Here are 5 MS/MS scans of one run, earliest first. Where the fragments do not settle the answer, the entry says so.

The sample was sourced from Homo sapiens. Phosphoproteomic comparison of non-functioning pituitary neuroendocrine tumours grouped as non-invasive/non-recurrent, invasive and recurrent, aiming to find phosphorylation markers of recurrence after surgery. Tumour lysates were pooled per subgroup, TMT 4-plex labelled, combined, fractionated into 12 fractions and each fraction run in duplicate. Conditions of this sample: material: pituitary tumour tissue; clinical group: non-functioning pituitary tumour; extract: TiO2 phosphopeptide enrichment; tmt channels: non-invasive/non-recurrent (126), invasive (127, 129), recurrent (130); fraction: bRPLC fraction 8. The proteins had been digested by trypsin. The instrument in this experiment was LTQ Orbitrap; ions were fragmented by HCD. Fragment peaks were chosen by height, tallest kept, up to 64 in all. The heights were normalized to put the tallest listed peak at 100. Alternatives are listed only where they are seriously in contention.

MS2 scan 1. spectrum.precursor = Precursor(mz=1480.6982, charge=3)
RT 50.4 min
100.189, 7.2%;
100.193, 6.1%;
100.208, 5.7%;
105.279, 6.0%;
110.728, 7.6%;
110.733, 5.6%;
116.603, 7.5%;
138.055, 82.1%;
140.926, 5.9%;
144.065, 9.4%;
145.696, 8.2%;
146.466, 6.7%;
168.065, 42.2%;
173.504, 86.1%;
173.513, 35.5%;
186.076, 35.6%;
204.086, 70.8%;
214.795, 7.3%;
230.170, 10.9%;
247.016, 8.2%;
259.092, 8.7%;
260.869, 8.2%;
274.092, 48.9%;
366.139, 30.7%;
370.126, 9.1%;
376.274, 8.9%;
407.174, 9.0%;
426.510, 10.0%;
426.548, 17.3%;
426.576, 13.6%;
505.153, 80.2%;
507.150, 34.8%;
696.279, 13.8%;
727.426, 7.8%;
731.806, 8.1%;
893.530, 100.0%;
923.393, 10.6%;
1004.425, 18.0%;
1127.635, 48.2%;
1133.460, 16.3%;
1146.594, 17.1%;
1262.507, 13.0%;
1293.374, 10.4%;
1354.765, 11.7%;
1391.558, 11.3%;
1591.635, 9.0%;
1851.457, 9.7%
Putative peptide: [+229.1629]-EEEEEEEEEAEAGEEAVPEEEGPTVVLNPHPSLGYK[+229.1629] picked at isotope +1
Posterior probability: 90%
Competing matches: none found
Ion assignments:
100.189, 7.2% n/a;
100.193, 6.1% n/a;
100.208, 5.7% n/a;
105.279, 6.0% n/a;
110.728, 7.6% n/a;
110.733, 5.6% n/a;
116.603, 7.5% n/a;
138.055, 82.1% n/a;
140.926, 5.9% n/a;
144.065, 9.4% n/a;
145.696, 8.2% n/a;
146.466, 6.7% n/a;
168.065, 42.2% n/a;
173.504, 86.1% n/a;
173.513, 35.5% n/a;
186.076, 35.6% n/a;
204.086, 70.8% n/a;
214.795, 7.3% n/a;
230.170, 10.9% whole tag;
247.016, 8.2% n/a;
259.092, 8.7% n/a;
260.869, 8.2% n/a;
274.092, 48.9% n/a;
366.139, 30.7% n/a;
370.126, 9.1% n/a;
376.274, 8.9% y1;
407.174, 9.0% n/a;
426.510, 10.0% n/a;
426.548, 17.3% n/a;
426.576, 13.6% n/a;
505.153, 80.2% n/a;
507.150, 34.8% n/a;
696.279, 13.8% n/a;
727.426, 7.8% y11²⁺;
731.806, 8.1% n/a;
893.530, 100.0% y6;
923.393, 10.6% n/a;
1004.425, 18.0% b6;
1127.635, 48.2% y8;
1133.460, 16.3% b7;
1146.594, 17.1% y19²⁺;
1262.507, 13.0% b8;
1293.374, 10.4% n/a;
1354.765, 11.7% y10;
1391.558, 11.3% b9;
1591.635, 9.0% b11;
1851.457, 9.7% n/a

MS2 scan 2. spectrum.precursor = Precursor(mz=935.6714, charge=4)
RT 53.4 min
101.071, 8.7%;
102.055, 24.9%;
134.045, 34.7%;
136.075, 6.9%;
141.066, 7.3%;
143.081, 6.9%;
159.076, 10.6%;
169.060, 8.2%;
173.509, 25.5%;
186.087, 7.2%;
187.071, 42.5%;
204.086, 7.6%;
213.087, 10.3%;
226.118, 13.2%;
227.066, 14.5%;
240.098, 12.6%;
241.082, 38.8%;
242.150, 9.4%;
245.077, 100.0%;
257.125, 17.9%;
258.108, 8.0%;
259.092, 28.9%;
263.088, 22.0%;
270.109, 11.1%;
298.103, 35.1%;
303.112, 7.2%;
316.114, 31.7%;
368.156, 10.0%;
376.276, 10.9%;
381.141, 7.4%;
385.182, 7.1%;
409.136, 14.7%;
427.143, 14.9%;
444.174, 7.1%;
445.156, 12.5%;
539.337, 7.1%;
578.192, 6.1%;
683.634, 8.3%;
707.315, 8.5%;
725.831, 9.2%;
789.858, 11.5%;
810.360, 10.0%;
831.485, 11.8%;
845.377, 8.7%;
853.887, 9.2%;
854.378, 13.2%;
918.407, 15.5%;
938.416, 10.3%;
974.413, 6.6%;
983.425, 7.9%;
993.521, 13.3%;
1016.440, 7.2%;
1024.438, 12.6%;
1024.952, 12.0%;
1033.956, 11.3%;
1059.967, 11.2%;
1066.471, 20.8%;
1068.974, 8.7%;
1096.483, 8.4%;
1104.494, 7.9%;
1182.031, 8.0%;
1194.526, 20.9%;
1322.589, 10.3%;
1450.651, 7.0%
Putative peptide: AAC[+57.0215]EQLHQQQQQQQEETAAATLLLQGEEEGEED
Posterior probability: 99%
Competing matches: none found
Ion assignments:
101.071, 8.7% immonium Q;
102.055, 24.9% immonium E;
134.045, 34.7% y1;
136.075, 6.9% n/a;
141.066, 7.3% n/a;
143.081, 6.9% b2;
159.076, 10.6% internal GE-CO;
169.060, 8.2% internal GE-H2O;
173.509, 25.5% n/a;
186.087, 7.2% internal QG;
187.071, 42.5% internal GE;
204.086, 7.6% n/a;
213.087, 10.3% n/a;
226.118, 13.2% n/a;
227.066, 14.5% n/a;
240.098, 12.6% internal EQ-H2O;
241.082, 38.8% internal EE-H2O;
242.150, 9.4% internal QL;
245.077, 100.0% y2-H2O;
257.125, 17.9% internal QQ;
258.108, 8.0% internal EQ;
259.092, 28.9% internal EE;
263.088, 22.0% y2;
270.109, 11.1% n/a;
298.103, 35.1% internal GEE-H2O;
303.112, 7.2% b3;
316.114, 31.7% internal GEE;
368.156, 10.0% n/a;
376.276, 10.9% n/a;
381.141, 7.4% n/a;
385.182, 7.1% internal QQQ;
409.136, 14.7% n/a;
427.143, 14.9% n/a;
444.174, 7.1% internal QGEE;
445.156, 12.5% internal GEEE;
539.337, 7.1% n/a;
578.192, 6.1% y5;
683.634, 8.3% n/a;
707.315, 8.5% n/a;
725.831, 9.2% b12²⁺;
789.858, 11.5% b13²⁺;
810.360, 10.0% b7;
831.485, 11.8% n/a;
845.377, 8.7% b14-NH3²⁺;
853.887, 9.2% b14²⁺;
854.378, 13.2% n/a;
918.407, 15.5% b15²⁺;
938.416, 10.3% b8;
974.413, 6.6% b16-NH3²⁺;
983.425, 7.9% n/a;
993.521, 13.3% n/a;
1016.440, 7.2% n/a;
1024.438, 12.6% b17-H2O²⁺;
1024.952, 12.0% b17-NH3²⁺;
1033.956, 11.3% n/a;
1059.967, 11.2% b18-H2O²⁺;
1066.471, 20.8% b9;
1068.974, 8.7% b18²⁺;
1096.483, 8.4% n/a;
1104.494, 7.9% b19²⁺;
1182.031, 8.0% b21-NH3²⁺;
1194.526, 20.9% b10;
1322.589, 10.3% b11;
1450.651, 7.0% b12

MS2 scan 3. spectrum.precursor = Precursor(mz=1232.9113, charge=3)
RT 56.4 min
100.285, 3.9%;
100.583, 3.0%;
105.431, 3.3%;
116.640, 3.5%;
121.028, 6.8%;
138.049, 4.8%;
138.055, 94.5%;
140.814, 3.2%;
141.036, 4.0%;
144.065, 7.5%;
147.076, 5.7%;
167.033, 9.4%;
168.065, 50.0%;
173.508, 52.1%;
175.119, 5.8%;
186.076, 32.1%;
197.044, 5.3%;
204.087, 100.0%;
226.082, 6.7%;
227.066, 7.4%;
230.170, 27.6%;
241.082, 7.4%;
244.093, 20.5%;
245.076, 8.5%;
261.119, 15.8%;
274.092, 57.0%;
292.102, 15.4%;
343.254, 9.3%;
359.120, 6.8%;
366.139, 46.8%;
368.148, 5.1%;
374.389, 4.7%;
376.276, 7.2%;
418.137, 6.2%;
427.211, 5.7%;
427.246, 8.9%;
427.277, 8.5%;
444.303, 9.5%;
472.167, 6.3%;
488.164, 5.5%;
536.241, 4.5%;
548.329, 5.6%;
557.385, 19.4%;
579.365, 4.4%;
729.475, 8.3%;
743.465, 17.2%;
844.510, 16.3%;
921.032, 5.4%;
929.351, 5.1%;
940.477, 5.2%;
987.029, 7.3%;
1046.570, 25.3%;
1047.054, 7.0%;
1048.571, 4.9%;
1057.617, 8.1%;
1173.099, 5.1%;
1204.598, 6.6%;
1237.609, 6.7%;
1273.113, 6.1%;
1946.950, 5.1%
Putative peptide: [+229.1629]-LTLWTSDM[+15.9949]QGDGEEQNK[+229.1629]EALQDVEDENQ
Posterior probability: 90%
Competing matches: none found
Ion assignments:
100.285, 3.9% n/a;
100.583, 3.0% n/a;
105.431, 3.3% n/a;
116.640, 3.5% n/a;
121.028, 6.8% n/a;
138.049, 4.8% n/a;
138.055, 94.5% n/a;
140.814, 3.2% n/a;
141.036, 4.0% n/a;
144.065, 7.5% n/a;
147.076, 5.7% y1;
167.033, 9.4% n/a;
168.065, 50.0% n/a;
173.508, 52.1% n/a;
175.119, 5.8% n/a;
186.076, 32.1% n/a;
197.044, 5.3% n/a;
204.087, 100.0% n/a;
226.082, 6.7% n/a;
227.066, 7.4% n/a;
230.170, 27.6% whole tag;
241.082, 7.4% n/a;
244.093, 20.5% y2-NH3;
245.076, 8.5% n/a;
261.119, 15.8% y2;
274.092, 57.0% n/a;
292.102, 15.4% n/a;
343.254, 9.3% b1;
359.120, 6.8% n/a;
366.139, 46.8% n/a;
368.148, 5.1% n/a;
374.389, 4.7% n/a;
376.276, 7.2% n/a;
418.137, 6.2% n/a;
427.211, 5.7% n/a;
427.246, 8.9% n/a;
427.277, 8.5% n/a;
444.303, 9.5% b2;
472.167, 6.3% n/a;
488.164, 5.5% y4-NH3;
536.241, 4.5% n/a;
548.329, 5.6% n/a;
557.385, 19.4% b3;
579.365, 4.4% n/a;
729.475, 8.3% n/a;
743.465, 17.2% b4;
844.510, 16.3% b5;
921.032, 5.4% n/a;
929.351, 5.1% n/a;
940.477, 5.2% n/a;
987.029, 7.3% n/a;
1046.570, 25.3% b7;
1047.054, 7.0% n/a;
1048.571, 4.9% n/a;
1057.617, 8.1% n/a;
1173.099, 5.1% n/a;
1204.598, 6.6% b17²⁺;
1237.609, 6.7% n/a;
1273.113, 6.1% n/a;
1946.950, 5.1% n/a

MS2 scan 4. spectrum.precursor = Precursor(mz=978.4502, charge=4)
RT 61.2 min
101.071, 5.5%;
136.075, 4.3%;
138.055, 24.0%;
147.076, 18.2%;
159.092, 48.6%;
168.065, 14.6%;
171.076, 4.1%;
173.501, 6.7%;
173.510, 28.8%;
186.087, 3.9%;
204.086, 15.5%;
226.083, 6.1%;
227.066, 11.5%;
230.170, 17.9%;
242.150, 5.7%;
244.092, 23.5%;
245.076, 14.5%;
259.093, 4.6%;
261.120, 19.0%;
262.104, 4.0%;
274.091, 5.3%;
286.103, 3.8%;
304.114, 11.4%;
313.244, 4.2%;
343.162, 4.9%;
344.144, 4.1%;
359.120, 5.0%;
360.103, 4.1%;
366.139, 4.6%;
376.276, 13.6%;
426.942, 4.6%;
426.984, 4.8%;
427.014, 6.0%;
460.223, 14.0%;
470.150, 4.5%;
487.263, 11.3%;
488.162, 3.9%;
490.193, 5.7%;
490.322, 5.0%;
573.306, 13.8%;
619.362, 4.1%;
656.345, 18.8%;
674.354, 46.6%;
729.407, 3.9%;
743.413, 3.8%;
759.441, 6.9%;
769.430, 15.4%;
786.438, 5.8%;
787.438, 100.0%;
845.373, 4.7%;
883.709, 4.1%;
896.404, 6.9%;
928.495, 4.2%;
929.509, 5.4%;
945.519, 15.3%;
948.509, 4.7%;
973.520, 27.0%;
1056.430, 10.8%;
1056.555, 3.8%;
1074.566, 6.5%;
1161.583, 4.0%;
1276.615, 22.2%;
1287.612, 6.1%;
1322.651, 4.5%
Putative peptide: [+229.1629]-DN[+0.9840]LTLWTSDMQGDGEEQNK[+229.1629]EALQDVEDENQ
Posterior probability: 90%
Competing matches: none found
Ion assignments:
101.071, 5.5% immonium Q;
136.075, 4.3% n/a;
138.055, 24.0% n/a;
147.076, 18.2% y1;
159.092, 48.6% immonium W;
168.065, 14.6% n/a;
171.076, 4.1% n/a;
173.501, 6.7% n/a;
173.510, 28.8% n/a;
186.087, 3.9% internal QG;
204.086, 15.5% n/a;
226.083, 6.1% n/a;
227.066, 11.5% internal ED-H2O;
230.170, 17.9% whole tag;
242.150, 5.7% internal LQ;
244.092, 23.5% y2-NH3;
245.076, 14.5% internal ED;
259.093, 4.6% internal EE;
261.120, 19.0% y2;
262.104, 4.0% n/a;
274.091, 5.3% n/a;
286.103, 3.8% internal TSD-H2O;
304.114, 11.4% internal TSD;
313.244, 4.2% n/a;
343.162, 4.9% internal QDV;
344.144, 4.1% internal DVE;
359.120, 5.0% internal DEN;
360.103, 4.1% n/a;
366.139, 4.6% n/a;
376.276, 13.6% n/a;
426.942, 4.6% n/a;
426.984, 4.8% n/a;
427.014, 6.0% n/a;
460.223, 14.0% b2;
470.150, 4.5% n/a;
487.263, 11.3% n/a;
488.162, 3.9% y4-NH3;
490.193, 5.7% internal WTSD;
490.322, 5.0% n/a;
573.306, 13.8% b3;
619.362, 4.1% n/a;
656.345, 18.8% b4-H2O;
674.354, 46.6% b4;
729.407, 3.9% internal EQNK[+229.1629];
743.413, 3.8% n/a;
759.441, 6.9% a5;
769.430, 15.4% b5-H2O;
786.438, 5.8% n/a;
787.438, 100.0% b5;
845.373, 4.7% n/a;
883.709, 4.1% n/a;
896.404, 6.9% n/a;
928.495, 4.2% n/a;
929.509, 5.4% n/a;
945.519, 15.3% a6;
948.509, 4.7% n/a;
973.520, 27.0% b6;
1056.430, 10.8% n/a;
1056.555, 3.8% b7-H2O;
1074.566, 6.5% b7;
1161.583, 4.0% n/a;
1276.615, 22.2% b9;
1287.612, 6.1% n/a;
1322.651, 4.5% n/a

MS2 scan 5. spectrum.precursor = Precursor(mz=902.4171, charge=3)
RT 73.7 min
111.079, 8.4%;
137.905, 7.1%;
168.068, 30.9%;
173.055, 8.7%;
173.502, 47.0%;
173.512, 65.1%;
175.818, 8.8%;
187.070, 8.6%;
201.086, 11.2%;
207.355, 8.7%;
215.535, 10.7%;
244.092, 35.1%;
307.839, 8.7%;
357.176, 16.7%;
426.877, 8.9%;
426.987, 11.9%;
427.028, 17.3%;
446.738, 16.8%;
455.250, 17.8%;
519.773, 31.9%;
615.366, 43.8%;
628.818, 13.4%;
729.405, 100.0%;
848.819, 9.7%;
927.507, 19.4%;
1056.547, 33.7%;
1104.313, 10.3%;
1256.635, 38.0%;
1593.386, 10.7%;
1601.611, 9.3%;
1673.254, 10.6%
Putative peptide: [+229.1629]-SLGQNPTEAELQDM[+15.9949]INEVDADGN
Posterior probability: 60%
Competing matches: other (40%)
Ion assignments:
111.079, 8.4% n/a;
137.905, 7.1% n/a;
168.068, 30.9% n/a;
173.055, 8.7% y2-NH3;
173.502, 47.0% n/a;
173.512, 65.1% n/a;
175.818, 8.8% n/a;
187.070, 8.6% n/a;
201.086, 11.2% n/a;
207.355, 8.7% n/a;
215.535, 10.7% n/a;
244.092, 35.1% internal ADG;
307.839, 8.7% n/a;
357.176, 16.7% internal LQD;
426.877, 8.9% n/a;
426.987, 11.9% n/a;
427.028, 17.3% n/a;
446.738, 16.8% n/a;
455.250, 17.8% n/a;
519.773, 31.9% n/a;
615.366, 43.8% b4;
628.818, 13.4% n/a;
729.405, 100.0% b5;
848.819, 9.7% n/a;
927.507, 19.4% b7;
1056.547, 33.7% b8;
1104.313, 10.3% n/a;
1256.635, 38.0% b10;
1593.386, 10.7% n/a;
1601.611, 9.3% n/a;
1673.254, 10.6% n/a